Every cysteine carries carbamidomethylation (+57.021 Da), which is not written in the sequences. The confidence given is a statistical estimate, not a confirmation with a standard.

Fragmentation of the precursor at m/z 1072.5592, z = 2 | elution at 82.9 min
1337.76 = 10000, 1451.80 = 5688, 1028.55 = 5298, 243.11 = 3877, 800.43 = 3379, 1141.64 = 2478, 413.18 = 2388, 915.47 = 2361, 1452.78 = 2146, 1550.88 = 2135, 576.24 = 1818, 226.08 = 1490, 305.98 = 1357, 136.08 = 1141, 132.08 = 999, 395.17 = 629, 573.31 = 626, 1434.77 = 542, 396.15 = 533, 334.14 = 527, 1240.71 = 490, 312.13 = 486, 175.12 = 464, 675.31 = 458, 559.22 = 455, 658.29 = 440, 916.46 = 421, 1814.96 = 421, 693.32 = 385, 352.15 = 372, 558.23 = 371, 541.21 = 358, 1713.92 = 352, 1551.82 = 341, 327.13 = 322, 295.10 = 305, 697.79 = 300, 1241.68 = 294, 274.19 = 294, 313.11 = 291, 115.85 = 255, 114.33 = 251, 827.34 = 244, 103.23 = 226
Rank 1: NQSTYVNPVILN[+0.9840]NINNAVR, probability 0.98
Modifications: deamidation on N12; Formula: C92H150N28O31; Calculated mass: 2143.1022 Da; Precursor mass error: +0.8 ppm; Bond coverage: 14 of 18; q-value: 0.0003; From protein: DUF3298 domain-containing protein (CD630_35800, Q181I4); Protein positions: 43-61; Protein's organism: Clostridioides difficile; Observed mass: 2143.104 Da
Fragment ions: {"136.08": "immonium Y", "175.12": "y1", "226.08": "b2-NH3", "243.11": "b2", "274.19": "y2", "312.13": "b3-H2O", "313.11": "b3-NH3", "334.14": "STY-H2O internal", "352.15": "STY internal", "413.18": "b4-H2O", "573.31": "y5", "576.24": "b5-H2O", "675.31": "b6-H2O", "693.32": "b6", "800.43": "y7", "915.47": "y8", "1028.55": "y9", "1141.64": "y10", "1240.71": "y11", "1337.76": "y12", "1434.77": "y13-NH3", "1451.80": "y13", "1550.88": "y14", "1713.92": "y15", "1814.96": "y16"}

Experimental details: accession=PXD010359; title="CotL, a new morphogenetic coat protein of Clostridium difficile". The sample was taken from Clostridioides difficile 630. Experimental condition: strain: 630; material: spores; extract: total spore proteins, urea 8 M. Digestion: trypsin. MS/MS on Q Exactive HF, fragmentation by HCD.